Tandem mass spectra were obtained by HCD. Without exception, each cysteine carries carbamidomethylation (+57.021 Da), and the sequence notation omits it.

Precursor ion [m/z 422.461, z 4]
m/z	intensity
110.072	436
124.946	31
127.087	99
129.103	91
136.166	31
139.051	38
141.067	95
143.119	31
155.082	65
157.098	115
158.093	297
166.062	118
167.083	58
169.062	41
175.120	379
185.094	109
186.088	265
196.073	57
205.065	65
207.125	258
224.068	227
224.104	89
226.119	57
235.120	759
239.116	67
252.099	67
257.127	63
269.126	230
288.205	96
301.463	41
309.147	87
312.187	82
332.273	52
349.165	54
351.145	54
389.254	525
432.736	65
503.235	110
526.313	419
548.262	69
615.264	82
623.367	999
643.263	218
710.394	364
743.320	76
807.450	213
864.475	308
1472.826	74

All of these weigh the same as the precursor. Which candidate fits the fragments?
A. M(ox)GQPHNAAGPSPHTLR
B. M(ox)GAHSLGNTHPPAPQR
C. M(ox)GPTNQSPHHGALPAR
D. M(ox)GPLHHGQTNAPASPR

M(ox)GQPHNAAGPSPHTLR, listed as A. The b and y ions that match come to 11 for A, 2 for B, 2 for C and 2 for D.

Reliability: near certain
Ions assigned: 175.120 is y1 | 288.205 is y2 | 389.254 is y3 | 526.313 is y4 | 623.367 is y5 | 312.187 is y5++ | 710.394 is y6 | 807.450 is y7 | 864.475 is y8 | 432.736 is y8++ | 205.065 is b2 | 158.093 is y1-NH3 | 141.067 is b2-CH4SO | 269.126 is b3-CH4SO | 127.087 is internal GP-CO | 155.082 is internal GP | 157.098 is internal PS-CO | 167.083 is internal PS-H2O | 185.094 is internal PS | 186.088 is internal GQ | 207.125 is internal PH-CO | 226.119 is internal QP | 235.120 is internal PH | 239.116 is internal HT | 257.127 is internal NAA | 349.165 is internal PHN | 548.262 is internal PHNAAG | 110.072 is H immonium